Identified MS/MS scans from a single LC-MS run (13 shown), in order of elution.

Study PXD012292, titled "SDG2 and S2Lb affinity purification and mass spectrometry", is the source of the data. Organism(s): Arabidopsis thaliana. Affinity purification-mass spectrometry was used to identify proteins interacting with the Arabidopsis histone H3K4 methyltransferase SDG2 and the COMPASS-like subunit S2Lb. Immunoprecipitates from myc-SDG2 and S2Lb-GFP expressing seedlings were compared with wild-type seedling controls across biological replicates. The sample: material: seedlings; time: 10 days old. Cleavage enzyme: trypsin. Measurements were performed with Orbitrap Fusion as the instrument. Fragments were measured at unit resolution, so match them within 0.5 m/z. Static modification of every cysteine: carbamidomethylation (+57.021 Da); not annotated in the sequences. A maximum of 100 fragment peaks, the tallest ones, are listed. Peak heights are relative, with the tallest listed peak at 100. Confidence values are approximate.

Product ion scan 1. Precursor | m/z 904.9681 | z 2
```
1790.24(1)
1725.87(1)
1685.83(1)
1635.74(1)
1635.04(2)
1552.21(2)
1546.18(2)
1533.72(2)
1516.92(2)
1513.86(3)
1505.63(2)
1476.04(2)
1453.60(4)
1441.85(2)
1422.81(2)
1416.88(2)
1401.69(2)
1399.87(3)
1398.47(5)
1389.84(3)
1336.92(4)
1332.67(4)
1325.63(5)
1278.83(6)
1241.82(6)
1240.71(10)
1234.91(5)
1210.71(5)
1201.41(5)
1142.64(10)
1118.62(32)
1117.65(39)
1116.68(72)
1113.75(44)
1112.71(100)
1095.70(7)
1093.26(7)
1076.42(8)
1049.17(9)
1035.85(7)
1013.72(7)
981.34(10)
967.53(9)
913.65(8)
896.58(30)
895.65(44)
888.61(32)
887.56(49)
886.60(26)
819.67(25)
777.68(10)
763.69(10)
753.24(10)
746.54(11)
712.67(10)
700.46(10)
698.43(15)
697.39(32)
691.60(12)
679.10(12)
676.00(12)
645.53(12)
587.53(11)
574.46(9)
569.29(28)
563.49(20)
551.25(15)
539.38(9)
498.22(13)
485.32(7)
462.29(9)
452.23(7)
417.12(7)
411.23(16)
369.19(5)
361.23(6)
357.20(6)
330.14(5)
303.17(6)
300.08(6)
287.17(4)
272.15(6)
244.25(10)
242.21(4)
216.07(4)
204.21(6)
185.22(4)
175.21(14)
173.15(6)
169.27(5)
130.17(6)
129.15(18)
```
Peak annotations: 175.21 y1 | 411.23 b4 | 498.22 b5 | 551.25 b6-18 | 569.29 b6 | 645.53 y5 | 697.39 b7 | 698.43 b7 13C | 895.65 p-18^2 | 1095.70 y10-17 | 1112.71 y10 | 1113.75 y10 13C | 1240.71 y11 | 1241.82 y11 13C | 1513.86 y14 | 1635.04 b16
Leading candidate: ASHDSAKPPGSEPILFR
Confidence in the match: almost certain, 98%
Next best: n/a
Mass error: -0.0 ppm
Bonds covered: 7 of 16
Source protein: Stromal processing peptidase, chloroplastic (SPP, Q9FIH8)

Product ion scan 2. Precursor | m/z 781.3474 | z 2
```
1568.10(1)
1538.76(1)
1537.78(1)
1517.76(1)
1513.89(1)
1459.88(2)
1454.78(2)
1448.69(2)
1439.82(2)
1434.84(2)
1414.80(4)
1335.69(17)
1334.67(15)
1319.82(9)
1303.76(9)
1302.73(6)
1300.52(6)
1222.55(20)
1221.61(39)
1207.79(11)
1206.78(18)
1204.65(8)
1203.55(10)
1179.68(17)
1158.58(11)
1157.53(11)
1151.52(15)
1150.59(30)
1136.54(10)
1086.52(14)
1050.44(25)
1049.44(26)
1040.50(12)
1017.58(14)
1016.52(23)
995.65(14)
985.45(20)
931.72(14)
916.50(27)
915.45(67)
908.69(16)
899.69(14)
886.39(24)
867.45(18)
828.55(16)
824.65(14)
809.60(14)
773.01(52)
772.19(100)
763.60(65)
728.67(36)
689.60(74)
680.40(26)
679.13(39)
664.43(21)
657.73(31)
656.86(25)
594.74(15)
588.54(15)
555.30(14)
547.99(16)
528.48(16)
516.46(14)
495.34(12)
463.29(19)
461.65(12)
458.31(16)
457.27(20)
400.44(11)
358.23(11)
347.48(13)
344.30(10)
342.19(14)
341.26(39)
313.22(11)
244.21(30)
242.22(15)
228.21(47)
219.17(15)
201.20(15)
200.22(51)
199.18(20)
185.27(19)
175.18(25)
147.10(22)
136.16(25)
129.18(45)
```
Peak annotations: 129.18 y1-18 | 136.16 immonium Y | 147.10 y1 | 200.22 a2 | 228.21 b2 | 313.22 a3 | 341.26 b3 | 400.44 y6^2 | 495.34 b5-18 | 555.30 y4 | 763.60 b7 | 772.19 p-18^2 | 886.39 y7 | 1049.44 y8 | 1150.59 y9 | 1151.52 y9 13C | 1203.55 y10-18 | 1204.65 y10-18 13C | 1221.61 y10 | 1222.55 y10 13C | 1334.67 y11
Leading candidate: NLLATYSEDCTM(ox)K
Confidence in the match: almost certain, 99%
Next best: n/a
Mass error: +0.2 ppm
Bonds covered: 8 of 12

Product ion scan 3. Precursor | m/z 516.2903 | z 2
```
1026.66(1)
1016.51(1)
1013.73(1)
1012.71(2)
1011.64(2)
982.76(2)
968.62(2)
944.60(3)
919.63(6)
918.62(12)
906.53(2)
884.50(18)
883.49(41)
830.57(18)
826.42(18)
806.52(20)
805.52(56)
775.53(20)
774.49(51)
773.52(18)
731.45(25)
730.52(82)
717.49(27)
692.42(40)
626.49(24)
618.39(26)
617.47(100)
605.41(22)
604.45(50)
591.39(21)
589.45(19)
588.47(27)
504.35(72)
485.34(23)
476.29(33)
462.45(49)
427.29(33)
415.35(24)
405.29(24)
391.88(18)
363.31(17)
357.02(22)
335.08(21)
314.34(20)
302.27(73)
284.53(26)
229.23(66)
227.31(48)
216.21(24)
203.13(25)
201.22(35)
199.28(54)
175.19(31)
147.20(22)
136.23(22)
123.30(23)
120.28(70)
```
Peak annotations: 175.19 y1 | 203.13 b2 | 302.27 b3 | 405.29 y3 | 415.35 b4 or y7^2 | 504.35 y4 | 617.47 y5 | 618.39 y5 13C | 730.52 y6 | 731.45 y6 13C | 944.60 y8
Leading candidate: SDVLLVETR
Confidence in the match: almost certain, 99%
Next best: n/a
Mass error: +0.2 ppm
Bonds covered: 7 of 8

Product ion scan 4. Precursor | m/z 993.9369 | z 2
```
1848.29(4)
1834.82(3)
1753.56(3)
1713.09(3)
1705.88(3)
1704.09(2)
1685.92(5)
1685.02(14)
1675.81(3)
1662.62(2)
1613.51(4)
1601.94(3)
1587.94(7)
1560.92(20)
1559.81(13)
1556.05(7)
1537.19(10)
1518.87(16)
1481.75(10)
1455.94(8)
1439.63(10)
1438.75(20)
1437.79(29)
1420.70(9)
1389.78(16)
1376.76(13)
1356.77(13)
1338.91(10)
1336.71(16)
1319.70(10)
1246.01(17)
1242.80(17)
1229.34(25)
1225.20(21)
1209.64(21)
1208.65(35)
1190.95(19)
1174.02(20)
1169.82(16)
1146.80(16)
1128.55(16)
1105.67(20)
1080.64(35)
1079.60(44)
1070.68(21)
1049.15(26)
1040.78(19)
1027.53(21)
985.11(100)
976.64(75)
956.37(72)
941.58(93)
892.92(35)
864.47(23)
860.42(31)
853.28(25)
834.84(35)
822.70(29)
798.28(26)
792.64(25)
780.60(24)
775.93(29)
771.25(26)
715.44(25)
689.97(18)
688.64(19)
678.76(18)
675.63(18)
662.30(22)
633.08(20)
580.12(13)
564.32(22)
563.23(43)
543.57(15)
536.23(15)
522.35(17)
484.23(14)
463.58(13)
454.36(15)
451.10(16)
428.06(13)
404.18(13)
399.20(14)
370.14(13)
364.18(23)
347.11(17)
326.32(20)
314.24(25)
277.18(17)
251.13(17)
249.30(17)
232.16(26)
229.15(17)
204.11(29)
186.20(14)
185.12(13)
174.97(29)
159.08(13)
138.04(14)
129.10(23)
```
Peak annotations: 159.08 immonium W | 174.97 y1 | 232.16 y2 | 249.30 a2 | 277.18 b2 | 347.11 y3 | 364.18 b3 | 522.35 a4 | 563.23 y5 | 662.30 y6 | 864.47 y8 | 985.11 p-18^2 | 1079.60 y10 | 1080.64 y10 13C | 1208.65 y11 | 1209.64 y11 13C | 1319.70 y12-17 | 1336.71 y12 | 1420.70 y13-17 | 1437.79 y13 | 1438.75 y13 13C
Leading candidate: FESWTQETNTTVSEDGR
Confidence in the match: almost certain, 99%
Next best: n/a
Mass error: -0.5 ppm
Bonds covered: 12 of 16

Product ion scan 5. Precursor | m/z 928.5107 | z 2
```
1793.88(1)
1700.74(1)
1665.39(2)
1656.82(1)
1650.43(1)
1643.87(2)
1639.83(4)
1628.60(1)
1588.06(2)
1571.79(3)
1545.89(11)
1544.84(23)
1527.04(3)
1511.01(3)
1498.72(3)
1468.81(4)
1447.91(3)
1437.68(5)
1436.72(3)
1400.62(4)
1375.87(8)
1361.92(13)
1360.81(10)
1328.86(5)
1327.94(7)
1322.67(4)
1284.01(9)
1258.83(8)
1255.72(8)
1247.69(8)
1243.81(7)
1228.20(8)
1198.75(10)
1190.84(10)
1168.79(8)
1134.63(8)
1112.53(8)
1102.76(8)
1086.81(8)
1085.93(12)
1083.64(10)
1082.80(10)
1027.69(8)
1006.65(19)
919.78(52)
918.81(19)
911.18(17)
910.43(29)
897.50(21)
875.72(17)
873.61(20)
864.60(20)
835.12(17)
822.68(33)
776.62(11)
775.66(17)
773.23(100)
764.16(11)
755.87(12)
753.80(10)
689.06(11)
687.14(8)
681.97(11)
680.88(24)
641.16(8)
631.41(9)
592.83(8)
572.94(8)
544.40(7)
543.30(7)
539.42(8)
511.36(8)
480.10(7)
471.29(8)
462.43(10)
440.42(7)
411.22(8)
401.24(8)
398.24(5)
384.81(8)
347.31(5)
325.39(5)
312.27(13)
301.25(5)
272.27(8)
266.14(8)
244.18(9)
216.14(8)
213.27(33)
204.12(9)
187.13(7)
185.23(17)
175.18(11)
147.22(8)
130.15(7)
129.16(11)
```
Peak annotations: 129.16 y1-18 | 147.22 y1 | 185.23 a2 | 213.27 b2 | 312.27 b3 | 347.31 y3 | 680.88 y12^2 | 764.16 y14-18^2 | 773.23 y14^2 | 822.68 y15^2 or y7 | 919.78 p-18^2 | 1006.65 y9 | 1134.63 y10 | 1360.81 y12 | 1447.91 y13 | 1544.84 y14 | 1545.89 y14 13C | 1643.87 y15
Leading candidate: LVVPSPEKPSYAQLEAK
Confidence in the match: almost certain, 99%
Next best: n/a
Mass error: -1.2 ppm
Bonds covered: 8 of 16

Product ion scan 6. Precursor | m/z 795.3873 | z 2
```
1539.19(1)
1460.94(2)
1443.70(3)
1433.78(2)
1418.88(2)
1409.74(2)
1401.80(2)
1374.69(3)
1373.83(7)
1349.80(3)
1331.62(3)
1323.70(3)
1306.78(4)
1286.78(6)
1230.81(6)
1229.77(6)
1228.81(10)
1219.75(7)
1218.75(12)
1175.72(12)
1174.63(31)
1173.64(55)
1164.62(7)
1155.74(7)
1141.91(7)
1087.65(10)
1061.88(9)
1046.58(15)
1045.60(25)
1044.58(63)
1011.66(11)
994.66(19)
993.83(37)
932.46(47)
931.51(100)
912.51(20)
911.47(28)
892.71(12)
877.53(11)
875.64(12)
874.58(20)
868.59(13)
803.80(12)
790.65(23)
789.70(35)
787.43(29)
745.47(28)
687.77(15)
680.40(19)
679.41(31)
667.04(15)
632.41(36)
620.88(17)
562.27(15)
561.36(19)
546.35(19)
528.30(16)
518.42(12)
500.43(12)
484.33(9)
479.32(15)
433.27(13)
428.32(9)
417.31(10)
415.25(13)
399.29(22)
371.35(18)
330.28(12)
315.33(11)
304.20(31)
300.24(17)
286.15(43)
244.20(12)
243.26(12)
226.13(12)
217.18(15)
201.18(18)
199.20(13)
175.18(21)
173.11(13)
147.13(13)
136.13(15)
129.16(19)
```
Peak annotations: 175.18 y1 | 199.20 b2-18 | 217.18 b2 | 286.15 b3-18 | 304.20 y2 or b3 | 399.29 b4-18 | 415.25 y3-18 | 417.31 b4 | 433.27 y3 | 518.42 a5 | 528.30 b5-18 | 546.35 b5 | 561.36 y4 | 632.41 y5 | 745.47 y6 | 874.58 y7 | 875.64 y7 13C | 931.51 y8 | 932.46 y8 13C | 1011.66 b10-18 | 1044.58 y9 | 1045.60 y9 13C | 1155.74 y10-18 | 1173.64 y10 | 1174.63 y10 13C | 1373.83 y12 | 1374.69 y12 13C
Leading candidate: TDSIELGEIAQEER
Confidence in the match: almost certain, 99%
Next best: n/a
Mass error: +1.3 ppm
Bonds covered: 10 of 13

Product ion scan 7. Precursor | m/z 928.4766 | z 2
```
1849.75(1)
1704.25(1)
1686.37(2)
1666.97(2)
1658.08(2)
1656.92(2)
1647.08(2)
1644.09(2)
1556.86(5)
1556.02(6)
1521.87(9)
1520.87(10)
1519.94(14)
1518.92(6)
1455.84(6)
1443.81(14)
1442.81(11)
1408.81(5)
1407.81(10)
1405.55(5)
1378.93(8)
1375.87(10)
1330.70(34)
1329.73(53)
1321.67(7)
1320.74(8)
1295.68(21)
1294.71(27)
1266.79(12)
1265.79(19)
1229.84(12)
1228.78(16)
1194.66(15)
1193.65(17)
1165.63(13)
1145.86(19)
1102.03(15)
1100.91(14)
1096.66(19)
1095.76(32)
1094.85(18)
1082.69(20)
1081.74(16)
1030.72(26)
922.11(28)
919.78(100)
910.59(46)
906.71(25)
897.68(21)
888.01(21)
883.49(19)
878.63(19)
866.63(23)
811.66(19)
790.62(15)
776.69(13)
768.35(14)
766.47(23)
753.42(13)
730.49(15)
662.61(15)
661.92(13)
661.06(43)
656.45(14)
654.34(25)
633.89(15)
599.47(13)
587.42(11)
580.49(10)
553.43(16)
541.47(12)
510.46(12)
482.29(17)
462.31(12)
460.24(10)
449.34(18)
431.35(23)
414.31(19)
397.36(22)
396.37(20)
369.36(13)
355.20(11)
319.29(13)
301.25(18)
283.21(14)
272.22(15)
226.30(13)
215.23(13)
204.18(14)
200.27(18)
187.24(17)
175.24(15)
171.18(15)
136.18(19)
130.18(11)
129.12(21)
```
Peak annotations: 129.12 y1-18 | 136.18 immonium Y | 200.27 b2 | 283.21 b3-18 | 301.25 b3 | 319.29 y3 | 396.37 b4-18 | 397.36 b4-17 | 414.31 b4 | 482.29 y4 | 510.46 b5-17 | 541.47 y10^2 | 553.43 y5 | 654.34 y6 | 753.42 y7 | 866.63 y8 | 919.78 p-18^2 | 1081.74 y10 | 1228.78 y11 | 1229.84 y11 13C | 1329.73 y12 | 1330.70 y12 13C | 1442.81 y13 | 1519.94 b14-18 | 1556.02 y14 | 1556.86 y14 13C | 1656.92 y15 | 1658.08 y15 13C
Leading candidate: QATLITM(ox)NTLVTAYGDK
Confidence in the match: almost certain, 98%
Next best: n/a
Mass error: -0.6 ppm
Bonds covered: 12 of 16

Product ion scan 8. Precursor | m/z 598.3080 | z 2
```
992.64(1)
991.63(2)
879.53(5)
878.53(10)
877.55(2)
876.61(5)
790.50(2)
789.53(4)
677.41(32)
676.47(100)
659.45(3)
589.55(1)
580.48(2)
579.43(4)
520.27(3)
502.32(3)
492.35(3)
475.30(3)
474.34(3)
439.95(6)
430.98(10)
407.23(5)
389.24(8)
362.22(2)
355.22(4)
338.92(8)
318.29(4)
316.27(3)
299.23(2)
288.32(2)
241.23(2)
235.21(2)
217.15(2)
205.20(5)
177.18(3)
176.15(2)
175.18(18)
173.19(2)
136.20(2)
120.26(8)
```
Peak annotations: 120.26 immonium F | 136.20 immonium Y | 175.18 y1 | 288.32 y2 | 338.92 y6^2 | 389.24 b4-18 | 407.23 b4 | 492.35 a5 | 502.32 b5-18 | 520.27 b5 | 579.43 y5 | 580.48 y5 13C | 659.45 y6-17 | 676.47 y6 | 677.41 y6 13C | 789.53 y7 | 790.50 y7 13C | 876.61 y8 | 877.55 y8 13C
Leading candidate: GDFSLPGAYLR
Confidence in the match: almost certain, 99%
Next best: n/a
Mass error: -1.6 ppm
Bonds covered: 6 of 10

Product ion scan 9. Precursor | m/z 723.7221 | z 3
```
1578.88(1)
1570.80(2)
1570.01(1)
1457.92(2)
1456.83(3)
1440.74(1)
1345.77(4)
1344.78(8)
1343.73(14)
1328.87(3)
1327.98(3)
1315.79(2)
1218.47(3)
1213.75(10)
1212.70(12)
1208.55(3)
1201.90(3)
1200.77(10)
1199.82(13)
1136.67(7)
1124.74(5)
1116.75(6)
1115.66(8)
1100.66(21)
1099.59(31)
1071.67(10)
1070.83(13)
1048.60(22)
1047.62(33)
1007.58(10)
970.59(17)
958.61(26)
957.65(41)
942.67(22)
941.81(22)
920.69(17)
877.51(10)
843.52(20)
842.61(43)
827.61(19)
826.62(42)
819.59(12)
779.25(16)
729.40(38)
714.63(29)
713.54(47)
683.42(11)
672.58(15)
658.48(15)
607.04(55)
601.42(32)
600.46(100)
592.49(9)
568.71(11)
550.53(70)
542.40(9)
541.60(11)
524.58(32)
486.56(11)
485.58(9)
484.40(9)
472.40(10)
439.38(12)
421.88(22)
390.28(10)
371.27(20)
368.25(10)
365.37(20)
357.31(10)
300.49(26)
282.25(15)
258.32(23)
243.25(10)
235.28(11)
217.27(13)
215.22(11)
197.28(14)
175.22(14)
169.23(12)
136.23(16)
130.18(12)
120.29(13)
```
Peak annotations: 120.29 immonium F | 175.22 y1 | 357.31 y7^2 | 365.37 b7^2 | 390.28 y4 | 421.88 b8^2 | 550.53 b10^2 | 600.46 y6 | 601.42 y6 13C | 607.04 b11^2 | 658.48 b6 | 672.58 b12^2 | 713.54 y7 | 729.40 b7 | 826.62 y8 | 827.61 y8 13C | 842.61 b8 | 843.52 b8 13C | 957.65 y9 | 958.61 y9 13C | 970.59 b9 | 1007.58 y19-18^2 | 1070.83 y10 | 1071.67 y10 13C | 1099.59 b10 | 1100.66 b10 13C | 1199.82 y11 | 1200.77 y11 13C | 1212.70 b11 | 1213.75 b11 13C | 1315.79 a12 | 1327.98 y12 | 1343.73 b12 | 1344.78 b12 13C | 1456.83 b13 | 1457.92 b13 13C | 1570.01 b14
Leading candidate: HASNTFAIQEIMILPIGASR
Confidence in the match: almost certain, 99%
Next best: n/a
Mass error: +1.5 ppm
Bonds covered: 11 of 19

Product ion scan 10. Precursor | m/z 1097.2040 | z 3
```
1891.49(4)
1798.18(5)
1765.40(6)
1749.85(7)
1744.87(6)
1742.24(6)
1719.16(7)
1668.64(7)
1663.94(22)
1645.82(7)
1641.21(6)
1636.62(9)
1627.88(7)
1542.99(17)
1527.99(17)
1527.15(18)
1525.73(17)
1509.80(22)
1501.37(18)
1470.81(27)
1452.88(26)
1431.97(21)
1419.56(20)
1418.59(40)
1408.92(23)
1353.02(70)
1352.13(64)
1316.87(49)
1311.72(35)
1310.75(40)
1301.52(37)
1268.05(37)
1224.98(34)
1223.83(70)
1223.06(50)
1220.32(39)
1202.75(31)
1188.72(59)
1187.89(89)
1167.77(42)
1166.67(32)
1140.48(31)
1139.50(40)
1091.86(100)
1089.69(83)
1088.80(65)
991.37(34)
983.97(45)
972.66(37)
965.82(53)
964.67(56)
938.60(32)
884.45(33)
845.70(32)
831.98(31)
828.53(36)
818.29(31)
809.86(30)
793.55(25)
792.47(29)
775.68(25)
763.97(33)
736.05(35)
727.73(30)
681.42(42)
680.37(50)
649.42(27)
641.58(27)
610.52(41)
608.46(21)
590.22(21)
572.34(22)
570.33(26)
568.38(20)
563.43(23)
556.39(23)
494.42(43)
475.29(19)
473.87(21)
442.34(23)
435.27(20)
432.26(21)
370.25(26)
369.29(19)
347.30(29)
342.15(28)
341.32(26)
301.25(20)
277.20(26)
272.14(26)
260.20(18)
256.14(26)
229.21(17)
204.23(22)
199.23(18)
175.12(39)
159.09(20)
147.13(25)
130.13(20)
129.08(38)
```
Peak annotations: 147.13 a2 | 159.09 immonium W | 175.12 y1 or b2 | 229.21 y2-17 | 256.14 b3-18 | 347.30 y3 | 370.25 b4-18 | 475.29 b5 | 494.42 y4 | 570.33 b6-18 | 680.37 y6 | 736.05 y14^2 | 792.47 y23^3 | 818.29 b16^2 | 964.67 y9 | 1139.50 y22^2 | 1166.67 y11 | 1187.89 y23^2 | 1223.06 y24^2 | 1310.75 y13 | 1311.72 y13 13C | 1352.13 y26^2 | 1470.81 y14
Leading candidate: SSVNSIAWAPHDIGLSLACGSSDGNISVFTAR
Confidence in the match: almost certain, 99%
Next best: n/a
Mass error: +2.1 ppm
Bonds covered: 13 of 31
Source protein: Protein transport protein SEC13 homolog B (SEC13B, O64740)

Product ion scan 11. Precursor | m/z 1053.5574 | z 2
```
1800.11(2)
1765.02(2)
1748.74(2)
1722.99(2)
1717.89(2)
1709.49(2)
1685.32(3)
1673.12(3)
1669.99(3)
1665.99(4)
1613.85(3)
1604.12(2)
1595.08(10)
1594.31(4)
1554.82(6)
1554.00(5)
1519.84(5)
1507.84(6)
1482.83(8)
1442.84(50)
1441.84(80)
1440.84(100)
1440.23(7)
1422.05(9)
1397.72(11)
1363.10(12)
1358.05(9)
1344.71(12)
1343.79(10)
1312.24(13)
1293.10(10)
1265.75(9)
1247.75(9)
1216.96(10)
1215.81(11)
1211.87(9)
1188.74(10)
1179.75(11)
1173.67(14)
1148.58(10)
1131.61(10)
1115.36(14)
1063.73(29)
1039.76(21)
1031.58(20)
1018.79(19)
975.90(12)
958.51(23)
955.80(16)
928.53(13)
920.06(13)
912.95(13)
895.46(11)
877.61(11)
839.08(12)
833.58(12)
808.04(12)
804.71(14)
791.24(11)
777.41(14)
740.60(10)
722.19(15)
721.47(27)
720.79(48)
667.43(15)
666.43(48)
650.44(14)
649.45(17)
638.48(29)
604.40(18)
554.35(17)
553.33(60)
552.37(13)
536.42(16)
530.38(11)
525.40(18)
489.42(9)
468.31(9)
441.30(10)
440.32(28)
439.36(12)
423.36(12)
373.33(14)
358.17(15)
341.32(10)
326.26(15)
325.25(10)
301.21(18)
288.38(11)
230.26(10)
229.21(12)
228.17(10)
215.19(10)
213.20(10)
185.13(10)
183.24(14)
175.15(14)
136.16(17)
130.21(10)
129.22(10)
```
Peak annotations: 175.15 y1 | 325.25 b3 | 440.32 b4 | 441.30 b4 13C | 489.42 y3 | 525.40 a5 | 536.42 b5-17 | 553.33 b5 | 554.35 b5 13C | 604.40 y4 | 638.48 a6 | 649.45 b6-17 | 666.43 b6 | 667.43 b6 13C | 720.79 y12^2 | 1343.79 y11 | 1440.84 y12 | 1441.84 y12 13C | 1554.00 y13 | 1554.82 y13 13C | 1765.02 y15-17
Leading candidate: NPLDLLPPSPMVLDDWKR
Confidence in the match: highly likely, 90%
Next best: n/a
Mass error: +1.1 ppm
Bonds covered: 8 of 17

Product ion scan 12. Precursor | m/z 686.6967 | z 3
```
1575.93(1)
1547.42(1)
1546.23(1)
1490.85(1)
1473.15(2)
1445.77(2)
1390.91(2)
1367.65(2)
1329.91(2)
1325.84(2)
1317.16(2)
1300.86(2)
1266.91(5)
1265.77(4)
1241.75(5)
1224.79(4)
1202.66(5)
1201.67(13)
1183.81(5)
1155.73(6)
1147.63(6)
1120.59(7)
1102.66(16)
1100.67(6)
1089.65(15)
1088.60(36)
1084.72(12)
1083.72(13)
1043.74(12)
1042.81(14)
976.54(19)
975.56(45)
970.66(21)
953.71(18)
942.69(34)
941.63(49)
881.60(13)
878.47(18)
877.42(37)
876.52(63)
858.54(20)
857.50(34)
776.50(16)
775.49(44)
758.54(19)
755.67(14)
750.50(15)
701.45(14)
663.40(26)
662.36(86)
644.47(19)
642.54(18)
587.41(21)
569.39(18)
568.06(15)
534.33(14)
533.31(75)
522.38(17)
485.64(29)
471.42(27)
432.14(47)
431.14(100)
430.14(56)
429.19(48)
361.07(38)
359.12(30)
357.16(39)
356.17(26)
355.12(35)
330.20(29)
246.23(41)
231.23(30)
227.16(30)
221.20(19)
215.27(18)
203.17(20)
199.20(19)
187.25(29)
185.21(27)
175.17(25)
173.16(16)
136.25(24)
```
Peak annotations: 175.17 y1 | 185.21 b2-18 | 203.17 b2 | 246.23 y2 | 361.07 y3 | 533.31 y5 | 534.33 y5 13C | 569.39 b6-18 | 587.41 b6 | 644.47 b7 | 662.36 y6 | 663.40 y6 13C | 775.49 y7 | 776.50 y7 13C | 857.50 b9 | 858.54 b9 13C | 876.52 y8 | 877.42 y8 13C | 970.66 b10 | 975.56 y9 | 976.54 y9 13C | 1083.72 b11 | 1088.60 y10 | 1089.65 y10 13C | 1183.81 y11-18 | 1201.67 y11 | 1202.66 y11 13C | 1265.77 b13-18 | 1266.91 b13-17 | 1300.86 y12
Leading candidate: TTADVVGNVLLVTIEGDDAR
Confidence in the match: almost certain, 99%
Next best: n/a
Mass error: +2.0 ppm
Bonds covered: 14 of 19

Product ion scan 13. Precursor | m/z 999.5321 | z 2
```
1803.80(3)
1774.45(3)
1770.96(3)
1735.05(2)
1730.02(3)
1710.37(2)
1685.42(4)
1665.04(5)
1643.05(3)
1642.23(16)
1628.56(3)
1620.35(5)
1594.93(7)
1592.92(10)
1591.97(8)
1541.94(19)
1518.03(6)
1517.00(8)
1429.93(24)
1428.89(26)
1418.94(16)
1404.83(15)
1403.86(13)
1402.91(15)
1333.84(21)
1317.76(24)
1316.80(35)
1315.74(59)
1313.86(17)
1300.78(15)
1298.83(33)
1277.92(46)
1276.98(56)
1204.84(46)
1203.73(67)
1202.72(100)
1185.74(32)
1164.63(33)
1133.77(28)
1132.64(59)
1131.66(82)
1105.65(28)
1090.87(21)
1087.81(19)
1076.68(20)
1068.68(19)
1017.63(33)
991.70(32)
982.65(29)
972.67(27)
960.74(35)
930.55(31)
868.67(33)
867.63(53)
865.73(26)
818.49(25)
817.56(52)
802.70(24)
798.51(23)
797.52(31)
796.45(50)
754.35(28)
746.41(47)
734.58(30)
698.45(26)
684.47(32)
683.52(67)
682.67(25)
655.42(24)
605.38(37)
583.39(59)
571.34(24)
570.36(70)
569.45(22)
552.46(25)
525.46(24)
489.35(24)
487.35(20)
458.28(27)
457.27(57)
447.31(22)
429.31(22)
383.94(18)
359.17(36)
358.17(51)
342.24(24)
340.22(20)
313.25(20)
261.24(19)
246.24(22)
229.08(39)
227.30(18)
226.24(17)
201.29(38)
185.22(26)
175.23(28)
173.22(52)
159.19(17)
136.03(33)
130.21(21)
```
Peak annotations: 175.23 y1 | 201.29 a2 | 229.08 b2 | 246.24 y2 | 340.22 b3-18 | 358.17 b3 | 429.31 a4 | 457.27 b4 | 489.35 y4 | 552.46 b5-18 | 570.36 b5 | 571.34 b5 13C | 655.42 a6 | 683.52 b6 | 684.47 b6 13C | 746.41 y6 | 796.45 b7 | 797.52 b7 13C | 817.56 y7 | 818.49 y7 13C | 867.63 b8 | 868.67 b8 13C | 930.55 y8 | 1017.63 y9 | 1068.68 b10 | 1131.66 y10 | 1132.64 y10 13C | 1202.72 y11 | 1203.73 y11 13C | 1315.74 y12 | 1316.80 y12 13C | 1428.89 y13 | 1429.93 y13 13C | 1541.94 y14 | 1735.05 b16-18
Leading candidate: DLEVLLLANSLAEQNEAR
Confidence in the match: almost certain, 99%
Next best: n/a
Mass error: +3.4 ppm
Bonds covered: 14 of 17